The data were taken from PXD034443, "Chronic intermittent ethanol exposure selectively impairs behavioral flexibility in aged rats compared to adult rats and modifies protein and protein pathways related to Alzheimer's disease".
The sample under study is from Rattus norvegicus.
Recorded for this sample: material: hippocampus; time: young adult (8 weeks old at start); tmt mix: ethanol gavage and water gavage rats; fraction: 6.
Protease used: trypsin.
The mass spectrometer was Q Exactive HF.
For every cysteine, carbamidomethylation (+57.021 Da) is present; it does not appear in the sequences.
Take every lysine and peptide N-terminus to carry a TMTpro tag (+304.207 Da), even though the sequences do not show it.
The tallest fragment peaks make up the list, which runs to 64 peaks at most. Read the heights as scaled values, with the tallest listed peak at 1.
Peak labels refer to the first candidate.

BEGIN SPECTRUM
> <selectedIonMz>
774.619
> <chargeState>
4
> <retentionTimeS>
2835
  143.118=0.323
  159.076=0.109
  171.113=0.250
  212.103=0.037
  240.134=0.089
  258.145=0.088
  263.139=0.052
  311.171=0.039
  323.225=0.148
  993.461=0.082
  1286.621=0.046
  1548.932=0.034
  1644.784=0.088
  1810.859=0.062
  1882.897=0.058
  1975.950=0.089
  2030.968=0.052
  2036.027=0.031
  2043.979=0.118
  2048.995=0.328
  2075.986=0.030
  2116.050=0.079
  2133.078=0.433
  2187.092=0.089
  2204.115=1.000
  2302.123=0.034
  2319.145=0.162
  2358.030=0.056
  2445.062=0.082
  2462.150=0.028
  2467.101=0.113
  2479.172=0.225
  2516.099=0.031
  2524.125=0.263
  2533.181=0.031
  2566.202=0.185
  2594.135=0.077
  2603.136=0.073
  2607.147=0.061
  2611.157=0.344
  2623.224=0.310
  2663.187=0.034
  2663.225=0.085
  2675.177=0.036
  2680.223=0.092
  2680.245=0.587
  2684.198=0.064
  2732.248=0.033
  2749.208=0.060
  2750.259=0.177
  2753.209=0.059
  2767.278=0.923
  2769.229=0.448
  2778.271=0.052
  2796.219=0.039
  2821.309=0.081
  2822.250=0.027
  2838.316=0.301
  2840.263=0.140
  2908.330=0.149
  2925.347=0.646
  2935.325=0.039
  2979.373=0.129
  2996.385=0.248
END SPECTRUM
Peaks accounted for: 263.139 = y2, 993.461 = y8, 1286.621 = y10, 1644.784 = y13, 1810.859 = y15-H2O, 1882.897 = y16-NH3, 2358.030 = y21-H2O, 2445.062 = y22-H2O, 2516.099 = y23-H2O, 2603.136 = y24-H2O, 2675.177 = y25-NH3
Proposed peptide: VASASGGSCDAPSPFNHRPGRPYCPF
Confidence: 60%
Measured neutral mass: 3094.447 Da